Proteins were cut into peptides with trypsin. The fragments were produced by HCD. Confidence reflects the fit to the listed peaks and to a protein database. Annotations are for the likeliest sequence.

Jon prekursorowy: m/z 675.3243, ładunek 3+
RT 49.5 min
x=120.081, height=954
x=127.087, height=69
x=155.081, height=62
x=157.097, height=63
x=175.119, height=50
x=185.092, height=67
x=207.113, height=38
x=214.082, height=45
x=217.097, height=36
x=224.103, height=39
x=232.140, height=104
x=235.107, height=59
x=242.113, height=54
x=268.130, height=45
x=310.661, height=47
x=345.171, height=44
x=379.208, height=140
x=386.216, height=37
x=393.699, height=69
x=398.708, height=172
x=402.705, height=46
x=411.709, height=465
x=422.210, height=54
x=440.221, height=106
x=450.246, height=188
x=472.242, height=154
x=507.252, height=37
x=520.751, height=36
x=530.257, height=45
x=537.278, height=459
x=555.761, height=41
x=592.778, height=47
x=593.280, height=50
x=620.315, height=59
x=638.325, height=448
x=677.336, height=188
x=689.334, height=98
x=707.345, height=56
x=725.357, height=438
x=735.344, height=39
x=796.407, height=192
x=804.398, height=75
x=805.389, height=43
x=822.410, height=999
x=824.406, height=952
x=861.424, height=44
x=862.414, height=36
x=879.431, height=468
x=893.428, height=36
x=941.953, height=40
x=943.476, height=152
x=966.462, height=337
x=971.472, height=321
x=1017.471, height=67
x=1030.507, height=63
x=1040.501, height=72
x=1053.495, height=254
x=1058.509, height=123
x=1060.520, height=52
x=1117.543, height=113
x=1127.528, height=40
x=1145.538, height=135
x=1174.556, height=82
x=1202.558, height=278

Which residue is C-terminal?
It is arginine (R).

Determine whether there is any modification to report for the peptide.
No, nothing to report.

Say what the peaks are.
ion	m/z
y1 +R	175.119
y2 +G	232.140
y3 +F	379.208
y4 +A	450.246
y5 +S	537.278
y6 +T	638.325
y7 +S	725.357
y8 +P	822.410
y8^2	411.709
y9 +G	879.431
y9^2	440.221
y10 +S	966.462
y11 +S	1053.495
b4	386.216
b6 +FS	620.315
b6^2	310.661
b7 +G	677.336
b8 +F	824.406
b9 +F	971.472
b10 +S	1058.509
b11 +S	1145.538
b12 +G	1202.558
y7-18	707.345
y8-18	804.398
y8-17	805.389
y8-18^2	402.705
y9-18	861.424
b10-18	1040.501
b10-18^2	520.751
b11-18	1127.528
b12-18^2	592.778
b15-18^2	735.344
a8	796.407
a9	943.476
a10	1030.507
a11	1117.543
a12	1174.556
GP-28 internal	127.087
GP internal	155.081
PS-28 internal	157.097
PS internal	185.092
FS-28 internal	207.113
FS-18 internal	217.097
SGP-18 internal	224.103
FS internal	235.107
SGP internal	242.113
imm(F)	120.081
b12-18^2+i	593.280

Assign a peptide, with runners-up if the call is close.
AASRFSGFFSSGPSTSAFGR
Estimated confidence: secure
Other candidates: nothing close

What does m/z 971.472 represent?
That peak, m/z 971.472, is b9: the first 9 residues (AASRFSGFF), charge 1+.

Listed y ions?
y1, y2, y3, y4, y5, y6, y7, y8, y9, y10 and y11.

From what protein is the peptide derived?
Pleckstrin homology domain-containing family G member 5 (PLEKHG5, O94827), residues 246 to 265.

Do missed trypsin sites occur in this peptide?
1 missed, following R4.